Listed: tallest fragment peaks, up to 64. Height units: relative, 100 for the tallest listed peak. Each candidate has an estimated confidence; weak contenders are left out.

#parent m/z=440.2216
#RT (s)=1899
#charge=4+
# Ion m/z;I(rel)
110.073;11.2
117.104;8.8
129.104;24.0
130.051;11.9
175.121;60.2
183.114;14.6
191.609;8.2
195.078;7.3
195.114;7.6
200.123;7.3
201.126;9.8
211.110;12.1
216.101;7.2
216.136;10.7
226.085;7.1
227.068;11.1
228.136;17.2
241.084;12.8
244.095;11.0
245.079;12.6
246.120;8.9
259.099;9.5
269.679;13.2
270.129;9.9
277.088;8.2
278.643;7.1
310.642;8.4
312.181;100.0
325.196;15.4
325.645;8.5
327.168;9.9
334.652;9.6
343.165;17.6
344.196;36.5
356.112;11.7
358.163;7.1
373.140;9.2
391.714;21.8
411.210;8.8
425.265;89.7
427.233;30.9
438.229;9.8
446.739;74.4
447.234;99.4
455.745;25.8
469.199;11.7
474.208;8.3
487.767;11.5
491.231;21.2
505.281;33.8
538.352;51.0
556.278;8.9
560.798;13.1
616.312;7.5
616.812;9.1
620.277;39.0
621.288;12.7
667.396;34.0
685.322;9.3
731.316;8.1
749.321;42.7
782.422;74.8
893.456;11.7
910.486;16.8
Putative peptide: KSQM[Oxidation]EEVQDELIHR (0.99)
Elemental formula: C72H120N22O27S; Cleavages seen: 12 of 13; Observed mass: 1756.857 Da
Matched peaks:
immonium H	110.073
y(1)	175.121
int(SQ)	216.101
b(2)	216.136
int(DE-H2O)	227.068
int(VQ)	228.136
int(QD)	244.095
int(DE)	245.079
b(4)²⁺	246.120
y(4)²⁺	269.679
int(M[Oxidation]E)	277.088
b(5)²⁺	310.642
y(2)	312.181
y(5)-H2O²⁺	325.196
b(3)-NH3	327.168
int(VQD)	343.165
b(3)	344.196
int(EEV)	358.163
int(QDE)	373.140
y(6)²⁺	391.714
y(3)	425.265
b(4)-CH4SO	427.233
y(7)-H2O²⁺	446.739
y(7)-NH3²⁺	447.234
y(7)²⁺	455.745
b(4)-NH3	474.208
b(4)	491.231
y(8)²⁺	505.281
y(4)	538.352
b(5)-CH4SO	556.278
y(9)-H2O²⁺	560.798
b(5)	620.277
y(5)	667.396
b(6)-CH4SO	685.322
b(6)-H2O	731.316
b(6)	749.321
y(6)	782.422
y(7)-NH3	893.456
y(7)	910.486

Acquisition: This one is from Homo sapiens. Protease used: trypsin. Ions fragmented via HCD.